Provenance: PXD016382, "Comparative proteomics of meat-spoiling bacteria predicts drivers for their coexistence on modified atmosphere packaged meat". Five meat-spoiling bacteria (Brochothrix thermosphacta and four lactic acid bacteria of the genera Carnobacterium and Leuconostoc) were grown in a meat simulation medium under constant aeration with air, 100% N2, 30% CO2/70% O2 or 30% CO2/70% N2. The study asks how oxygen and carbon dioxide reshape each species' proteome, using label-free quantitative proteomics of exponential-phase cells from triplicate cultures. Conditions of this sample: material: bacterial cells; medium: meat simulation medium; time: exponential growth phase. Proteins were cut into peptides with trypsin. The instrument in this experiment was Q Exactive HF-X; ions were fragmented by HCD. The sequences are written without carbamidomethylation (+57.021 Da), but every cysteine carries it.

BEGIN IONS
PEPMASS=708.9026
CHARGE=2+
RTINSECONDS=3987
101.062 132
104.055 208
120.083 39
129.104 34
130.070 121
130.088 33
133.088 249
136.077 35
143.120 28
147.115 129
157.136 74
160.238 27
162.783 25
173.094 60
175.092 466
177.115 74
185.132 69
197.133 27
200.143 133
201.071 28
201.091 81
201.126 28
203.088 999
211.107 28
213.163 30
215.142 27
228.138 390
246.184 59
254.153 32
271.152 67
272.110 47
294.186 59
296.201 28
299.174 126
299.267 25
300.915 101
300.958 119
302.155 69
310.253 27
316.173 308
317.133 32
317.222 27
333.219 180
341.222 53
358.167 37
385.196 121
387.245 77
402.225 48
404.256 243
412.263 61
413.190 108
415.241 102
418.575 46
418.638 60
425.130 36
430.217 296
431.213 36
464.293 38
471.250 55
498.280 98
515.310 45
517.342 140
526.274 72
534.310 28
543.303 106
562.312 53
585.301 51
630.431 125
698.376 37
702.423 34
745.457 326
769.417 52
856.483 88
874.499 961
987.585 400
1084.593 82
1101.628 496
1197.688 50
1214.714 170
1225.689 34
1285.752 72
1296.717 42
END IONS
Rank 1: MALNIEDIIASVK
Probability: 99%
Modified residues: none | Chemical formula: C62H109N15O20S | Calculated mass: 1415.7694 Da | Mass error: +15.0 ppm | Matched intensity: 73% | Backbone bonds with an ion: 12 of 12 | Taxon: Brochothrix thermosphacta | Neutral mass: 1415.791 Da
Ion assignments: 104.055 = immonium M, 129.104 = y(1)-H2O+, 130.088 = y(1)-NH3+, 147.115 = y(1)+, 157.136 = int. AL-CO, 175.092 = a(2)+, 185.132 = int. AL, 200.143 = int. LN-CO, 203.088 = b(2)+, 228.138 = int. LN, 246.184 = y(2)+, 299.174 = int. ALN, 316.173 = b(3)+, 333.219 = y(3)+, 341.222 = int. LNI, 358.167 = int. IED, 402.225 = a(4)+, 404.256 = y(4)+, 412.263 = int. ALNI, 413.190 = b(4)-NH3+, 430.217 = b(4)+, 471.250 = int. IEDI, 515.310 = a(5)+, 517.342 = y(5)+, 526.274 = b(5)-NH3+, 543.303 = b(5)+, 630.431 = y(6)+, 745.457 = y(7)+, 856.483 = y(8)-H2O+, 874.499 = y(8)+, 987.585 = y(9)+, 1084.593 = y(10)-NH3+, 1101.628 = y(10)+, 1197.688 = y(11)-NH3+, 1214.714 = y(11)+, 1285.752 = y(12)+